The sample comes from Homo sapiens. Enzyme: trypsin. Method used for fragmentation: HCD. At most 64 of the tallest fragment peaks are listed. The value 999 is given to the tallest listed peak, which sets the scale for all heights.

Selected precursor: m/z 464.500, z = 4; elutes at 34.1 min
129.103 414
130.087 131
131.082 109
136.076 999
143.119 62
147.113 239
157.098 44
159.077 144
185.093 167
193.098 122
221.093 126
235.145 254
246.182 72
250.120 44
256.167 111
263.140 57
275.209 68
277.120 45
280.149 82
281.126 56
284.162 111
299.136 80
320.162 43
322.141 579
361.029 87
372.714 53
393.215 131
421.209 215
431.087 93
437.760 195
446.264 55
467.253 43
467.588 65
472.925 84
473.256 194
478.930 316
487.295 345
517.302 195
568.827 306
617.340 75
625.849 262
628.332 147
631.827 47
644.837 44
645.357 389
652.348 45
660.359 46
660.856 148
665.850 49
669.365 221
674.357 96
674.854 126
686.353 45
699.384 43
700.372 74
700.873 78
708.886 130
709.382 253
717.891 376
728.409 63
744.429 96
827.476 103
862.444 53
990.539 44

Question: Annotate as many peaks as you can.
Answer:
  129.10 y1-H2O
  130.09 y1-NH3
  131.08 a2
  136.08 Imm-Y
  147.11 y1
  157.10 internal PS-CO
  159.08 b2
  185.09 internal PS
  193.10 internal GY-CO
  221.09 internal GY
  235.15 internal YV-CO
  263.14 internal YV
  281.13 internal PSN-H2O
  284.16 internal VPS
  299.14 internal PSN
  320.16 internal GYV
  322.14 b3
  393.22 a4
  421.21 b4
  437.76 y7++
  478.93 y12+++
  487.30 y8++
  568.83 y9++
  617.34 y10-NH3++
  625.85 y10++
  660.36 y11-H2O++
  660.86 y11-NH3++
  669.37 y11++
  708.89 y12-H2O++
  709.38 y12-NH3++
  717.89 y12++

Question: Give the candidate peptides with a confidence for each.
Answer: TGYVPSNYVERKNSLK
Conf.: 99%
Other contenders: none

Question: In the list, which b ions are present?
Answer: b2, b3 and b4.

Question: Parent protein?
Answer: Cytoplasmic protein NCK2 (NCK2, O43639), residues 48 to 63.